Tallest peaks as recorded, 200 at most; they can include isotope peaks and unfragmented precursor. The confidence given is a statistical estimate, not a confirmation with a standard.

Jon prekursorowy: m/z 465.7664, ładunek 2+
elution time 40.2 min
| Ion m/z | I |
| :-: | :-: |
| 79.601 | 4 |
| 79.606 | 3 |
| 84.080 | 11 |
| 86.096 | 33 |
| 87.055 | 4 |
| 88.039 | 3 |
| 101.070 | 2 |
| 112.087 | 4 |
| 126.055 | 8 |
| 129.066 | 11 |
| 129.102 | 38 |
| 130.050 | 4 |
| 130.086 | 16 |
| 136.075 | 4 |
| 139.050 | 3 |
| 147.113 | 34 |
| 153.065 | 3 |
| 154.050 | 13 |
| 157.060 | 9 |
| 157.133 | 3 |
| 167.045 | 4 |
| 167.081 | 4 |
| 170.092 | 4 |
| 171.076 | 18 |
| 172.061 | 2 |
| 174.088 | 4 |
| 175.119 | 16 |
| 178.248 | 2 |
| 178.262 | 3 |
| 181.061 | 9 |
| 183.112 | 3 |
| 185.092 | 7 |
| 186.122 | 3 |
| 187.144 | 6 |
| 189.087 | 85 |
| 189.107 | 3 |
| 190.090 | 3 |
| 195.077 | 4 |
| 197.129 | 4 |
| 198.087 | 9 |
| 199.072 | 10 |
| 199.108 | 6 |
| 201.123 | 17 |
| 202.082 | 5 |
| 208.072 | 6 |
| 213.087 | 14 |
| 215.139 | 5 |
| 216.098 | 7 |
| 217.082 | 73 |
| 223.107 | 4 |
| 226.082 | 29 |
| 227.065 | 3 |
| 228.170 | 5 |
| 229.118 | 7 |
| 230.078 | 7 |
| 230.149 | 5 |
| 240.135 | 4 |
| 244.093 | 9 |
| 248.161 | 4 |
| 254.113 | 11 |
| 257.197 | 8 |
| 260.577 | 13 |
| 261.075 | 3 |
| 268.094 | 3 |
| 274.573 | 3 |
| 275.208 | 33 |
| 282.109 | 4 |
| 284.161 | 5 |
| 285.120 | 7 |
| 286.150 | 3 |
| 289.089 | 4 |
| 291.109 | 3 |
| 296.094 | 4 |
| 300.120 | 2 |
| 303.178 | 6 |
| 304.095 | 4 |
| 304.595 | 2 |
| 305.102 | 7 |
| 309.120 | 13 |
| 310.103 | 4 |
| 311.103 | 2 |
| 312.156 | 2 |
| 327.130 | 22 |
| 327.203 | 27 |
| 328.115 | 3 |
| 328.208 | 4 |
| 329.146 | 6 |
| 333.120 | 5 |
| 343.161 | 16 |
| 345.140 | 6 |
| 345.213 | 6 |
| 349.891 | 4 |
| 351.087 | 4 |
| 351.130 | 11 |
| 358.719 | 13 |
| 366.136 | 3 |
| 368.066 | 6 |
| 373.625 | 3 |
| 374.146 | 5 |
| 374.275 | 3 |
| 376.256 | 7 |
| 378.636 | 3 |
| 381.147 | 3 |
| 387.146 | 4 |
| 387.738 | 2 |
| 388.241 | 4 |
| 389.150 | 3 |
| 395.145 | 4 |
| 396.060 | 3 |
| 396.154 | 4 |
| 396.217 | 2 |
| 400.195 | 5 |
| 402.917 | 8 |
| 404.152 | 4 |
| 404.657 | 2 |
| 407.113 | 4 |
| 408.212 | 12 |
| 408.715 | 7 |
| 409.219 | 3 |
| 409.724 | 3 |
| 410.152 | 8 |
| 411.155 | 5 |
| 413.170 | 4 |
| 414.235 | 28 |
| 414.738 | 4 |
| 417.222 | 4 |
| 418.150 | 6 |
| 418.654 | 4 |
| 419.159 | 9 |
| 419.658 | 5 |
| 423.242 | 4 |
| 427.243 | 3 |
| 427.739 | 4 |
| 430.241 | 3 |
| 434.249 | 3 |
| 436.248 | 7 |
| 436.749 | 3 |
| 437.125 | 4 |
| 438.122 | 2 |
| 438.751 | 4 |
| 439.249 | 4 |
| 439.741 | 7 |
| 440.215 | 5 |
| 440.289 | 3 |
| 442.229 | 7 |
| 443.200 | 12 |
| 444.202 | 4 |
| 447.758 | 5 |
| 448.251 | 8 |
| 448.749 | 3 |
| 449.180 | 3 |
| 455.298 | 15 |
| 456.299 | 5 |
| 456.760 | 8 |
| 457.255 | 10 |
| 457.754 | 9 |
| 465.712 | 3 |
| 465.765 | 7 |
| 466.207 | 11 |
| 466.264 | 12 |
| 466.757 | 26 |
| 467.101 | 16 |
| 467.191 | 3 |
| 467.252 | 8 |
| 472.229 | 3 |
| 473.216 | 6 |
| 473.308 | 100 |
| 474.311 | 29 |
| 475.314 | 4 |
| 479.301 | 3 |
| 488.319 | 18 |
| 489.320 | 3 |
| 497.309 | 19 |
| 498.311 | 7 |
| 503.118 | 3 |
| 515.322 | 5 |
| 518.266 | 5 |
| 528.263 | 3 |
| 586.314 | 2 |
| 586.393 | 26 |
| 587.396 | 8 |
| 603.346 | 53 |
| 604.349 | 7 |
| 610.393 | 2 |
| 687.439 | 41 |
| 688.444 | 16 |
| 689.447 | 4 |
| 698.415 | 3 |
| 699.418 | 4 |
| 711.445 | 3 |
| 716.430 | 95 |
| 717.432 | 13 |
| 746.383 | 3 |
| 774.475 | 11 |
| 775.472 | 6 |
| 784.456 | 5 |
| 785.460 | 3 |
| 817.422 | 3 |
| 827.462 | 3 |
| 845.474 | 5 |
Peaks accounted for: imm K-NH3 84.080, imm L/I 86.096, imm N 87.055, a1 129.066, y1-H2O 129.102, y1-NH3 130.086, y1 147.113, b1 157.060, a2 216.098, b2-H2O 226.082, b2-NH3 227.065, b2 244.093, y2-H2O 257.197, y2 275.208, b3-H2O 327.130, internal PTK 327.203, b3-NH3 328.115, internal PTK M+1 328.208, b3 345.140, y3 376.256, y7++ 387.738, b4-H2O 440.215, internal IPTK 440.289, y4-H2O 455.298, y4-H2O M+1 456.299, precursor-H2O++ 456.760, precursor-NH3++ 457.255, precursor-NH3++ M+1 457.754, precursor++ 465.765, y4 473.308, y4 M+1 474.311, y4 M+2 475.314, y5 586.393, y5 M+1 587.396, y6 687.439, y6 M+1 688.444, y6 M+2 689.447, y7 774.475, y7 M+1 775.472
Possible identities: {"[Acetyl]-NSTIPTKK": "90%"}
Modified residues: acetylation on the N-terminus | Chemical formula: C40H71N11O14 | Calculated monoisotopic mass: 929.5182 Da | Mass error: +0.1 ppm | Intensity explained: 34% | Backbone bonds with an ion: 7 of 7

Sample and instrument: The proteins had been digested by trypsin. Spectra were acquired by HCD fragmentation.